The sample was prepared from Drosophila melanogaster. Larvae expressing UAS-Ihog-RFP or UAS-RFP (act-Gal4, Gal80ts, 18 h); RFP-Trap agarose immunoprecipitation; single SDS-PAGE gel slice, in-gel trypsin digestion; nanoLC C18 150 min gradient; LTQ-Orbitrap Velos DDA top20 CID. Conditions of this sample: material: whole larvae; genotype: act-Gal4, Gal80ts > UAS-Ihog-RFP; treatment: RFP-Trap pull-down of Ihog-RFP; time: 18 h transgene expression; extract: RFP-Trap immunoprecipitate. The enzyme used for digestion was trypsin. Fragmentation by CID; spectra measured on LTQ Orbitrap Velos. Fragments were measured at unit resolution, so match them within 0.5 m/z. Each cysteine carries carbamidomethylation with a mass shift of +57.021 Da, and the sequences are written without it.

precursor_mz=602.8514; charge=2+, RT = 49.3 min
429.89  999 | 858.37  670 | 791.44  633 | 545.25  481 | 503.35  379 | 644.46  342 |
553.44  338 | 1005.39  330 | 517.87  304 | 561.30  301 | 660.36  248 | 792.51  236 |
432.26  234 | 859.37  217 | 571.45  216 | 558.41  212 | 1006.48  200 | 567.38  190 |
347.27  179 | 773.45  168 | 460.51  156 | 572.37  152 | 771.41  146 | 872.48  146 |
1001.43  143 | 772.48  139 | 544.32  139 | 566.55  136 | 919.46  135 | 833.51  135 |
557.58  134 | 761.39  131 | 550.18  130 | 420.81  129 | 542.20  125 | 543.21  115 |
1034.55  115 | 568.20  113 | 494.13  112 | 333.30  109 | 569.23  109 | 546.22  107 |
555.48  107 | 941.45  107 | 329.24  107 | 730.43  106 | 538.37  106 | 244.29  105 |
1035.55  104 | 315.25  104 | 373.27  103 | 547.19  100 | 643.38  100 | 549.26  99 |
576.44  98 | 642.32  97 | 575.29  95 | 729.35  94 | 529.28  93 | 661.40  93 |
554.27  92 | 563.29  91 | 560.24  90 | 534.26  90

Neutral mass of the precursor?
Applying (m/z − 1.00728) × 2 yields 1203.688 Da.

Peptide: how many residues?
11 amino acid residues.

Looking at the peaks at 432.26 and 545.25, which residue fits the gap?
A gap of 112.99 fits leucine or isoleucine (L/I), residue mass 113.08.

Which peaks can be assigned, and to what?
y3 at 333.30, y4 at 432.26, y5 at 545.25, y6 at 644.46, y7 at 791.44, y8 at 919.46, y8²⁺ at 460.51, y9 at 1034.55, y9²⁺ at 517.87, y10²⁺ at 553.44, b5 at 561.30, b6 at 660.36, b7 at 773.45, b8 at 872.48, b6-H2O at 642.32, b6-NH3 at 643.38, b5-NH3 or y10-H2O²⁺ at 544.32, y5 isotope at 546.22, b6 isotope at 661.40, y7 isotope at 792.51

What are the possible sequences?
VADKFVIVEGK
Chance of being right: 99%

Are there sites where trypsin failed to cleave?
No cut occurred after K4, so the count is 1.

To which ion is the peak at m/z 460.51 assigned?
Identity of m/z 460.51: y8²⁺ - the last 8 residues (KFVIVEGK), charge 2+.